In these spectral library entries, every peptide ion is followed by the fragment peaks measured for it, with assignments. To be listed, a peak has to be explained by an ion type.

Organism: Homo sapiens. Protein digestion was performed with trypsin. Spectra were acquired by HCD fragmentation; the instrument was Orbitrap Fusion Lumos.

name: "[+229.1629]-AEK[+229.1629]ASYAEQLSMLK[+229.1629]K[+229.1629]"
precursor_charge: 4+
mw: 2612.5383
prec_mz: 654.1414
mz: [230.170, 376.276, 473.294, 532.848, 554.827, 589.393, 590.342, 649.884, 650.132, 717.938, 718.894, 753.456, 775.436, 818.955, 1064.689]
intensity: [100, 48, 17, 23, 26, 18, 35, 33, 34, 15, 60, 15, 23, 16, 15]
ion: ["tag ion", "y1", "b5++", "y5++", "b6++", "y6++", "b7++", "precursor-NH3++++", "precursor-NH3++++ isotope", "y8++", "b9++", "y9++", "b10++", "b11++", "y5"]
Conf.: 99%

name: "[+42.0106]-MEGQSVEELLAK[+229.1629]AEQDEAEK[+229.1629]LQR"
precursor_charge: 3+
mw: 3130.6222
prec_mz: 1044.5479
mz: [174.058, 175.119, 230.170, 297.119, 303.101, 315.130, 360.124, 551.827, 557.204, 987.555, 1038.881, 1100.638, 1102.642, 1165.155, 1165.662, 1221.168, 1229.678, 1279.208, 1322.726]
intensity: [49, 49, 68, 44, 40, 44, 44, 80, 42, 77, 92, 55, 44, 45, 75, 40, 100, 54, 72]
ion: ["b1", "y1", "tag ion", "EGQ-H2O internal", "b2", "EGQ internal", "b3", "y7++", "b5-H2O", "y13++", "precursor-NH3+++", "y15++", "y7", "y16++", "y16++ isotope", "y17-NH3++", "y17++", "y18++", "y19++"]
Conf.: 99%

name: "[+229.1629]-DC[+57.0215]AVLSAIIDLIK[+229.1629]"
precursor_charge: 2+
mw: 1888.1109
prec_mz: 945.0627
mz: [230.170, 331.141, 345.198, 376.276, 505.220, 548.263, 576.265, 602.443, 675.336, 717.471, 788.421, 830.549, 875.449, 928.478, 936.056, 1014.676, 1059.572, 1101.698, 1172.640, 1214.783, 1287.685]
intensity: [100, 13, 20, 89, 25, 15, 56, 82, 67, 15, 65, 29, 44, 30, 35, 19, 47, 39, 22, 41, 59]
ion: ["tag ion", "C[+57.0215]AV internal", "b1", "y1", "b2", "a3", "b3", "y3", "b4", "y4", "b5", "y5", "b6", "b7-H2O", "precursor-H2O++", "y7", "b8", "y8", "b9", "y9", "b10"]
Conf.: 99%

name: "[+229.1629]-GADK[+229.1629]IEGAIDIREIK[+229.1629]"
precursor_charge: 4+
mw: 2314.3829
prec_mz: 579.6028
mz: [230.170, 358.228, 376.277, 444.298, 472.304, 473.257, 489.363, 536.824, 575.349, 615.053, 653.394]
intensity: [47, 10, 20, 9, 8, 49, 7, 11, 9, 100, 15]
ion: ["tag ion", "b2", "y1", "y5++", "b5++", "b3", "y2", "b6++", "precursor-NH3++++", "y12+++", "y13+++"]
Conf.: 99%

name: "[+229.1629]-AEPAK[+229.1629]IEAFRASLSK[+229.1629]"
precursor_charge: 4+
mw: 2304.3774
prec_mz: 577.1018
mz: [120.081, 230.170, 376.276, 430.250, 463.308, 478.302, 524.647, 534.846, 554.838, 572.600, 572.851, 599.365, 626.053, 634.885, 669.068, 734.458, 777.963]
intensity: [23, 100, 49, 36, 50, 26, 20, 21, 32, 35, 22, 44, 86, 35, 24, 28, 26]
ion: ["immonium F", "tag ion", "y1", "b2", "y2", "b5++", "b10+++", "b6++", "y8++", "precursor-H2O++++", "precursor-NH3++++", "b7++", "y13+++", "b8++", "y14+++", "y5", "b10-NH3++"]
Conf.: 99%

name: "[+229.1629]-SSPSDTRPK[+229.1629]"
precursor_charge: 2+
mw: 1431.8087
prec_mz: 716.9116
mz: [230.170, 289.207, 317.202, 365.743, 376.240, 404.234, 473.328, 480.752, 515.298, 558.809, 703.346, 707.908, 708.398, 713.453, 730.477, 960.495, 1029.588, 1116.621]
intensity: [27, 5, 16, 22, 8, 18, 26, 5, 3, 3, 65, 23, 59, 10, 100, 5, 16, 12]
ion: ["tag ion", "a1", "b1", "y4++", "a2", "b2", "y2", "b7++", "y7++", "y8++", "b5", "precursor-H2O++", "precursor-NH3++", "y4-NH3", "y4", "b7", "y7", "y8"]
Conf.: 98%